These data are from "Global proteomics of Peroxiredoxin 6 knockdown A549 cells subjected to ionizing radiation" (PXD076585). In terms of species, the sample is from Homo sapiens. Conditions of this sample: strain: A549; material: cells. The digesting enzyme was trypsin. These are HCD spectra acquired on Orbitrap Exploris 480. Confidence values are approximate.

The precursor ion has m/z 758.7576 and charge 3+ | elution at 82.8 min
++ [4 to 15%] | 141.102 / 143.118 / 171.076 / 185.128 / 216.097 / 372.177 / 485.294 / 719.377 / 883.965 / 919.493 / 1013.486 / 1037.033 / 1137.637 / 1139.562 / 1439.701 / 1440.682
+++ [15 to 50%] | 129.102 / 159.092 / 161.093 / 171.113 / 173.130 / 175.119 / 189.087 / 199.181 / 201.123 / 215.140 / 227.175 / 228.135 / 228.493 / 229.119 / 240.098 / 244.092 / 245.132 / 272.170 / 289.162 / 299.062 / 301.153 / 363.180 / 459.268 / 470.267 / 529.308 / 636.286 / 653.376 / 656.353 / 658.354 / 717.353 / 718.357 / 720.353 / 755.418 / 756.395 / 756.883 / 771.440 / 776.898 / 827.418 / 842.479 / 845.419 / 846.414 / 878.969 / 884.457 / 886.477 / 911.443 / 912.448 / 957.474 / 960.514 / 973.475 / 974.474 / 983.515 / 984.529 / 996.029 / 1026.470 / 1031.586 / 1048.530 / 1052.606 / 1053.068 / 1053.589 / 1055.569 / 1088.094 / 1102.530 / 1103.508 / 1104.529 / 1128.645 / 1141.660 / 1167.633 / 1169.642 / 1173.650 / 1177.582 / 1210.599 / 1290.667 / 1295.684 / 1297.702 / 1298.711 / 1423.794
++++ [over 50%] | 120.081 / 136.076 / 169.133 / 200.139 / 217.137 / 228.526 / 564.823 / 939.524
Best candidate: VALAYGIYKQDLPALEEKPR
Reliability: near certain
Modifications: none
Precursor error: +4.0 ppm
Intensity explained: 24%
Protein's organism: Homo sapiens
Order not fixed by the main ion series: G6-Y8, E17-K18
Fragment assignments: 136.076 Imm-Y, 143.118 a2, 171.113 b2, 175.119 y1, 272.170 y2, 372.177 internal LEE, 470.267 y8^2, 529.308 y4, 658.354 y5, 771.440 y6, 842.479 y7, 878.969 y15^2, 939.524 y8, 960.514 y16^2, 996.029 y17^2, 1052.606 y9, 1088.094 y19^2, 1167.633 y10, 1295.684 y11, 1423.794 y12